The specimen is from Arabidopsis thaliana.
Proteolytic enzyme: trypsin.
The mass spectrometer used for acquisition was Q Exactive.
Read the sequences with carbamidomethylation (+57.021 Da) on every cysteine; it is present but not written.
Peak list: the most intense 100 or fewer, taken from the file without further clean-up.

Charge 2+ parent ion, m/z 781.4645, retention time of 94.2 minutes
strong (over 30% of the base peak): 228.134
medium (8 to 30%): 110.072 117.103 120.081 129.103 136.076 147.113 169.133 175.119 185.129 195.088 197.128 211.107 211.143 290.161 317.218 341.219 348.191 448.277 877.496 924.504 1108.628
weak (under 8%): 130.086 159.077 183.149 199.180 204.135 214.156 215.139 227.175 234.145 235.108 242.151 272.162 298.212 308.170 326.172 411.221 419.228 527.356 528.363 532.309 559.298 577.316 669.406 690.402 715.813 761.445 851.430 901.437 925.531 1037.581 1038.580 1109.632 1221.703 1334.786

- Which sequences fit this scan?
    VQILALYALETLSK (99%)

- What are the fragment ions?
  * 147.113 = y1
* 234.145 = y2
* 448.277 = y4
* 577.316 = y5
* 690.402 = y6
* 761.445 = y7
* 924.504 = y8
* 1037.581 = y9
* 1108.628 = y10
* 1221.703 = y11
* 1334.786 = y12
* 228.134 = b2
* 341.219 = b3
* 129.103 = y1-H2O
* 130.086 = y1-NH3
* 211.107 = b2-NH3
* 185.129 = int(LA)
* 197.128 = int(TL-H2O)
* 199.180 = int(IL-CO)
* 214.156 = int(QI-CO)
* 215.139 = int(TL)
* 227.175 = int(IL)
* 235.108 = int(YA)
* 242.151 = int(QI)
* 298.212 = int(ILA)
* 348.191 = int(ALY)
* 419.228 = int(ALYA)
* 136.076 = imm. Y
* 1109.632 = y10 iso1

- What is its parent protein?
  TOM1-like protein 3 (TOL3, Q9LPL6), residues 57 to 70 (shared; other genes: 6).

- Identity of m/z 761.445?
  The signal at m/z 761.445 is annotated y7: the last 7 residues (ALETLSK), charge 1+.

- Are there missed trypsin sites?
  No.